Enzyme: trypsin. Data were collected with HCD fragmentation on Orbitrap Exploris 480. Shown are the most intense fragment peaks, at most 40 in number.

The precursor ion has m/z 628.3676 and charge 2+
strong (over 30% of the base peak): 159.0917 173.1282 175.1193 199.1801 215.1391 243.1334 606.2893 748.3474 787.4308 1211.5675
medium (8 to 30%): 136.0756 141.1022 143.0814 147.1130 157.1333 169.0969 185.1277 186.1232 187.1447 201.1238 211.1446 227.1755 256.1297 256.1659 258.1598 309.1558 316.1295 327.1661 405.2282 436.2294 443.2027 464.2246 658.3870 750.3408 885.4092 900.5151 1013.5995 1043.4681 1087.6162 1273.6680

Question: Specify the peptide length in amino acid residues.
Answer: Number of residues: 10.

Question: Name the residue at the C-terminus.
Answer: R = arginine.

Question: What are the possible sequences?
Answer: LELIEQEIIR
Confidence in the match: confident

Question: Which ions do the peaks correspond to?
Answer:
m/z 175.1193: y1
m/z 215.1391: a2
m/z 243.1334: b2
m/z 658.3870: y5
m/z 787.4308: y6
m/z 900.5151: y7
m/z 1013.5995: y8

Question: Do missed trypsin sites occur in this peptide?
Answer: Zero missed sites.

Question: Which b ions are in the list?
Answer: b2.

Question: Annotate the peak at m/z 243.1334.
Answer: The annotation at m/z 243.1334 is b2, which stands for the first 2 residues (LE), charge 1+.